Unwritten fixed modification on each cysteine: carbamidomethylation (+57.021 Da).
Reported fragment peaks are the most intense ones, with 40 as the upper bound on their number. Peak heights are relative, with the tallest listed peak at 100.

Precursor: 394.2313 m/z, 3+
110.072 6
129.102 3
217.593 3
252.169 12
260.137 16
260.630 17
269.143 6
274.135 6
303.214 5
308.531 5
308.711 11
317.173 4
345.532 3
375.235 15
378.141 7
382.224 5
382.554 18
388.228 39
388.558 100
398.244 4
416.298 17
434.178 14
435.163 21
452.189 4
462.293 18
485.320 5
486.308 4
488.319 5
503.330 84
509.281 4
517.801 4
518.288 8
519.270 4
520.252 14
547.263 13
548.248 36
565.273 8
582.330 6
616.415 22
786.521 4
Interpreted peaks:
110.07,imm. H
129.10,y1-H2O
217.59,b4-H2O++
252.17,y4++
274.14,b5-H2O++
303.21,y2
308.53,y8+++
308.71,y5++
378.14,b3-NH3
388.23,precursor-H2O+++
388.56,precursor-NH3+++
416.30,y3
434.18,b4-H2O
435.16,b4-NH3
452.19,b4
462.29,y8++
485.32,y4-H2O
486.31,y4-NH3
503.33,y4
509.28,b9-NH3++
547.26,b5-H2O
548.25,b5-NH3
565.27,b5
616.42,y5
786.52,y7
Shortlist: {"QEHGLLSLRK": "firm, 99%"}
PTMs: none
Mass error: -0.3 ppm
Bond coverage: 7 of 9
Measured neutral mass: 1179.672 Da

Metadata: Recorded for this sample: run type: standard. Fragmentation | HCD. The peptides are synthetic standards.